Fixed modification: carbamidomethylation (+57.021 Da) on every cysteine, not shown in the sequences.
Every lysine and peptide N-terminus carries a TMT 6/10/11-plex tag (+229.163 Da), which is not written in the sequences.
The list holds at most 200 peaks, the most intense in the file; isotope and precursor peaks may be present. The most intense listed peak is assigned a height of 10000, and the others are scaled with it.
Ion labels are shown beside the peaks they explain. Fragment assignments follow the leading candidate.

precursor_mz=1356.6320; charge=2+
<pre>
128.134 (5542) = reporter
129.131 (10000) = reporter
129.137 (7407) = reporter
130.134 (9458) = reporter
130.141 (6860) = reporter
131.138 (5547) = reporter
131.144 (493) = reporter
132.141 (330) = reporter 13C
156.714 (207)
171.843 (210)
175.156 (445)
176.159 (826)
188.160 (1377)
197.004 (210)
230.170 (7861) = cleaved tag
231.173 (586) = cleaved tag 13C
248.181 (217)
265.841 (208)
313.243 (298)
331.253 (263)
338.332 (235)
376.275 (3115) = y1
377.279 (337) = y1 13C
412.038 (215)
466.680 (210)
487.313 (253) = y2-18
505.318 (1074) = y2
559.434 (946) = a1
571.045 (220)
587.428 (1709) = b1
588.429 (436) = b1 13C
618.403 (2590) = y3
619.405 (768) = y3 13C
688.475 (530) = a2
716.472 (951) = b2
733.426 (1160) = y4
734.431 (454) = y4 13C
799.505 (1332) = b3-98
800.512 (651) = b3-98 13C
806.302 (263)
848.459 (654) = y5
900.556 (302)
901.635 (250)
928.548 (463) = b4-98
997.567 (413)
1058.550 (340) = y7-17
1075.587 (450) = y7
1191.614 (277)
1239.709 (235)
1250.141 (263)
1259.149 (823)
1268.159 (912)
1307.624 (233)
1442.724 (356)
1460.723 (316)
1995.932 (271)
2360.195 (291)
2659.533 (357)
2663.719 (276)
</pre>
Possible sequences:
- KET[Phospho]ES[Phospho]EAEDNLDDLEK: 99%
Modifications: phosphorylation on T3 and phosphorylation on S5 | Formula: C99[13C]12H183N22[15N]3O48P2 | Calculated monoisotopic mass: 2711.2436 Da | Share of listed intensity explained: 87% | Cleavages seen: 8 of 15 | Protein: Serine/arginine repetitive matrix protein 1 (SRRM1, Q8IYB3) | Species: Homo sapiens | Measured neutral mass: 2711.249 Da | Residues the ladder does not order: T3-D9, N10-L11

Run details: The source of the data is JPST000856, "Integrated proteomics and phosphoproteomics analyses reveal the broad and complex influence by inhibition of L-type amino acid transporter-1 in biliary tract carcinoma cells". Sample: Homo sapiens. Experimental condition: strain: KKU-100; material: biliary tract cancer cells; extract: IMAC phosphopeptide enrichment. Peptides were produced with trypsin as the protease. Instrument = Q Exactive.